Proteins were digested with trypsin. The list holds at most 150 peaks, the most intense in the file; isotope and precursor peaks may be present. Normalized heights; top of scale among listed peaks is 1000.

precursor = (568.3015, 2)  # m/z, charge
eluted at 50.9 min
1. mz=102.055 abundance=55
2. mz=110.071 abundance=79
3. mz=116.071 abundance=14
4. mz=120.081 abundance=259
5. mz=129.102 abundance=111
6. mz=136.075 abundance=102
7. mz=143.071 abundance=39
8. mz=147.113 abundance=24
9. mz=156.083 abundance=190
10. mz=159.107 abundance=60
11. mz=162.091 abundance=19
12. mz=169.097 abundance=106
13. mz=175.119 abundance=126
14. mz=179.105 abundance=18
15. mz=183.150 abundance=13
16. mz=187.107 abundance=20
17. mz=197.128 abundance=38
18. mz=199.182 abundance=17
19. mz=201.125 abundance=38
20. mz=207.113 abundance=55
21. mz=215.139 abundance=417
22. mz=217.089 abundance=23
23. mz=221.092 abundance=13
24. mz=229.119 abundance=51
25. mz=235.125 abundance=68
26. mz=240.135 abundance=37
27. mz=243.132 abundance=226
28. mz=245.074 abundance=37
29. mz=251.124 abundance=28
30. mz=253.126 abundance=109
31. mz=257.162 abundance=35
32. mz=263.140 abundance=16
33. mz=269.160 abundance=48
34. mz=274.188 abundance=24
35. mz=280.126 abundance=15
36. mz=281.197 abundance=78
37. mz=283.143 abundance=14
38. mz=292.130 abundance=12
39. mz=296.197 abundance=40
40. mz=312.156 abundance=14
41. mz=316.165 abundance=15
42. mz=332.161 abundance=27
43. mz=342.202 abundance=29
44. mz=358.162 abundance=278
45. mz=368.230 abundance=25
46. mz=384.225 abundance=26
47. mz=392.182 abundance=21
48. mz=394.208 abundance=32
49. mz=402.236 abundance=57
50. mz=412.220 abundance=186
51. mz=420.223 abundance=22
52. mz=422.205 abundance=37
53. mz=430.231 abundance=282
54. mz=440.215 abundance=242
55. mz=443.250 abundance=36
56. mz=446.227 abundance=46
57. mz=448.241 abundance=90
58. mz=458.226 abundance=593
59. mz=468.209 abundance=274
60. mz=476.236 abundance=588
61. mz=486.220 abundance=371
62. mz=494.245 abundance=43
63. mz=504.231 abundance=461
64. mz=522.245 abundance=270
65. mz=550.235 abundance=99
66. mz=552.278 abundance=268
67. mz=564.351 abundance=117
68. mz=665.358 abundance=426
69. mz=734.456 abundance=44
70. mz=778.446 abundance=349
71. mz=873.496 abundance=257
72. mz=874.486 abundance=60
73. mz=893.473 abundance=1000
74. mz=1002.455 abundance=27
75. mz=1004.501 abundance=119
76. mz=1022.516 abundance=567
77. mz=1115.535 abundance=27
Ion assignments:
  175.12 y(1)
  274.19 y(2)
  552.28 y(4)
  665.36 y(5)
  778.45 y(6)
  893.47 y(7)
  1022.52 y(8)
  243.13 b(2)
  358.16 b(3)
  257.16 y(2)-NH3
  420.22 y(3)-NH3
  1004.50 y(8)-H2O
  215.14 a(2)
  342.20 DLL internal
  392.18 LDY internal
  102.06 imm. E
  136.08 imm. Y
Proposed sequence: IEDLLDYVR
Chance of being right: 0.99
Modified residues: none | Chemical formula: C51H82N12O17 | Error: -3.2 ppm | Matched intensity: 40% | Bond coverage: 7 of 8 | Measured neutral mass: 1134.588 Da | Residues whose order the peaks leave open: D6-Y7